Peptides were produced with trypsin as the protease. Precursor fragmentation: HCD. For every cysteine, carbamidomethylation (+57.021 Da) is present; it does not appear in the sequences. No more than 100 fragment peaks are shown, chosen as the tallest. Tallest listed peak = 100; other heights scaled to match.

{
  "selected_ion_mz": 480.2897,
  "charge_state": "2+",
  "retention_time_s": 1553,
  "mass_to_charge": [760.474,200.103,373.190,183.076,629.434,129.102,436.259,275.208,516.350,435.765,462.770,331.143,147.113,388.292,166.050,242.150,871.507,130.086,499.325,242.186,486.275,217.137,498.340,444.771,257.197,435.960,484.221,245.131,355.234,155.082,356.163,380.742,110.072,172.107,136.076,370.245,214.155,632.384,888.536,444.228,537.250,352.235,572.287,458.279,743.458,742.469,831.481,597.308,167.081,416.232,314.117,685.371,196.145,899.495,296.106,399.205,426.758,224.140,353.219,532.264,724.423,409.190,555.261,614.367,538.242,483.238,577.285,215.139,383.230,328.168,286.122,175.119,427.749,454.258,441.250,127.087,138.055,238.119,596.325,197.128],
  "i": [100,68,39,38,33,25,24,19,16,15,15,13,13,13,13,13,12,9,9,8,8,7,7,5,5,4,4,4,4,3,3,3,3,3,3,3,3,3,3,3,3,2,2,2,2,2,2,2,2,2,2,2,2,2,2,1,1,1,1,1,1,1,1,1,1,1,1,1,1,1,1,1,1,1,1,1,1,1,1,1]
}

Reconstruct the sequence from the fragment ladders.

The neutral mass of the precursor (m/z 480.2897, 2+) is 958.565 Da.

Stepping through the y ions from the C-terminus, beginning from water plus a proton (19.018):
y1 147.113: +128.095 = K
y2 275.208: +128.095 = K
y3 388.292: +113.084 = L/I
y4 516.350: +128.058 = Q
y5 629.434: +113.084 = L/I
y6 760.474: +131.040 = M
y7 888.536: +128.062 = Q
Gap between the last y ion and the whole peptide (MH+): 71.04 = A

The b series is read from the N-terminus and starts from a proton (1.007):
b2 200.103: +199.096 = a gap that may be A + Q (this step gives no order)
b3 331.143: +131.040 = M
b4 444.228: +113.085 = L/I
b5 572.287: +128.059 = Q
b6 685.371: +113.084 = L/I
Spacing between the final b ion and MH+ minus water: 256.19 = tentatively K + K

Matched to AQMIQIKK, 958.563 Da calc. The ladders do not distinguish L from I.

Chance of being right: 0.99
Explained peaks: 129.102 = y1-H2O, 130.086 = y1-NH3, 147.113 = y1, 172.107 = a2, 183.076 = b2-NH3, 200.103 = b2, 214.155 = internal IQ-CO, 217.137 = internal MI-CO, 242.150 = internal IQ, 242.186 = internal IK, 245.131 = internal MI, 257.197 = y2-H2O, 275.208 = y2, 314.117 = b3-NH3, 331.143 = b3, 355.234 = internal IQI, 370.245 = internal QIK, 373.190 = internal QMI, 380.742 = y6 2+, 388.292 = y3, 416.232 = a4, 436.259 = y7-NH3 2+, 444.228 = b4, 444.771 = y7 2+, 486.275 = internal MIQI, 498.340 = y4-H2O, 499.325 = y4-NH3, 516.350 = y4, 555.261 = b5-NH3, 572.287 = b5, 629.434 = y5, 685.371 = b6, 760.474 = y6, 871.507 = y7-NH3, 888.536 = y7